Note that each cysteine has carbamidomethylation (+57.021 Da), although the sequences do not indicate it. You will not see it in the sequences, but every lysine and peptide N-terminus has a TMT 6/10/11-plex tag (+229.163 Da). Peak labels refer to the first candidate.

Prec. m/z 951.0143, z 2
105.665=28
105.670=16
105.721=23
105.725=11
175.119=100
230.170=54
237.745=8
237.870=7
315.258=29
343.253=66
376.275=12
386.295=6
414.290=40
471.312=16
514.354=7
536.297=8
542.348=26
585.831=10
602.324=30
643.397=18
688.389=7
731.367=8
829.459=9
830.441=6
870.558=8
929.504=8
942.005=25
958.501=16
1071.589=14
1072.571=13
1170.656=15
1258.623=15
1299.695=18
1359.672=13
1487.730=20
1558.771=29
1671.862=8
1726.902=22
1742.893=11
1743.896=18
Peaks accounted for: 175.119: y1 +R, 602.324: y5, 731.367: y6 +E, 830.441: y7 +V, 1072.571: y9 +EL, 1258.623: y11 +GE, 1359.672: y12 +T, 1487.730: y14 +GA, 1558.771: y15 +A, 343.253: b1 +L, 414.290: b2 +A, 471.312: b3 +G, 542.348: b4 +A, 643.397: b5 +T, 829.459: b7 +GE, 958.501: b8 +E, 1071.589: b9 +L, 1170.656: b10 +V, 1299.695: b11 +E, 1726.902: b15, 315.258: a1, 386.295: a2, 514.354: a4, 942.005: precursor-H2O^2+, 230.170: intact tag
Assignment: LAGATGEELVEAQLDR
Confidence in the match: firm, 99%
Intensity explained: 77%; Bonds covered: 11 of 15; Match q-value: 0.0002; Protein match: Selenocysteine-specific elongation factor (selB, A0A6P1ZIN4); Protein's organism: Oceanidesulfovibrio marinus; Precursor neutral mass: 1900.014 Da

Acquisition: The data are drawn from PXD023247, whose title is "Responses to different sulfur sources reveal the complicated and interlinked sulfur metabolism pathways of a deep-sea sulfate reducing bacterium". Sampled organism(s): Oceanidesulfovibrio marinus. Experimental condition: run type: fraction series; strain: CS1; material: cells. For digestion, trypsin was used. For these measurements the instrument was Q Exactive Plus and fragmentation was done by HCD.